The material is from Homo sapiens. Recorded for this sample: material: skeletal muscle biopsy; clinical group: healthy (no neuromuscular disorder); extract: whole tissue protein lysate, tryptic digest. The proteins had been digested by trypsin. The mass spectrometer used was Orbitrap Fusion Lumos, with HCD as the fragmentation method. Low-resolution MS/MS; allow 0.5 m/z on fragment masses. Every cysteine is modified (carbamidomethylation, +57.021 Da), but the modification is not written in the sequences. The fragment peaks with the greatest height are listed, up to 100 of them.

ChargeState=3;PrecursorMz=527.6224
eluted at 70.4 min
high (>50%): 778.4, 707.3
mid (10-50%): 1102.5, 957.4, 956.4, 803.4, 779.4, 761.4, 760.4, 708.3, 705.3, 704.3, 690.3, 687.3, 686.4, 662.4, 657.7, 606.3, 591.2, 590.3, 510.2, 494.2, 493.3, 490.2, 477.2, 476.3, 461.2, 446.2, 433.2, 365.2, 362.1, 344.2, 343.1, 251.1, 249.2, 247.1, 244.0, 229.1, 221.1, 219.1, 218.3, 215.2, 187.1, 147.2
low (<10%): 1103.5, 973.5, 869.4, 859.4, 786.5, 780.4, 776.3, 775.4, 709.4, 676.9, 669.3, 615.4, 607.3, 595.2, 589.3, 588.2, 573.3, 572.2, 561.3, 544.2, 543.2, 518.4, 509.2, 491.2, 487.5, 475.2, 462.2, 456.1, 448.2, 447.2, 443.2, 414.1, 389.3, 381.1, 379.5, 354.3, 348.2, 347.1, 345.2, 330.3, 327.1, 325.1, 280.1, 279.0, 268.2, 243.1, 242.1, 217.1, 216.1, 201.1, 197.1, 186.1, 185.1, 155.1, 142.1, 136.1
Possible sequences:
1. ITFVENVATLQFAK (confidence 0.90)
Mods: none
Calculated mass: 1579.8610 Da
Precursor mass error: -9.9 ppm
Share of listed intensity explained: 49%
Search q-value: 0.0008
Species: Homo sapiens
Measured neutral mass: 1579.845 Da
Peak labels: y6 707.3; y7 778.4; y6 13C 708.3; b6 704.3; a2 187.1; b2 215.2; y3 365.2; y7 13C 779.4; y5 606.3; y4 493.3; b7 803.4; b6-NH3 687.3; b4 461.2; y4++ 247.1; a4 433.2; y1 147.2; b5 590.3; y2 218.3; b6 13C 705.3; b3 362.1; y4 13C 494.2; y5-NH3 589.3; y10++ 561.3; y4-H2O 475.2; y5 13C 607.3; y6++ 354.3; y8-H2O 859.4; y3-H2O 347.1; b2-H2O 197.1; y5-H2O 588.2; y2-NH3 201.1; b4-H2O 443.2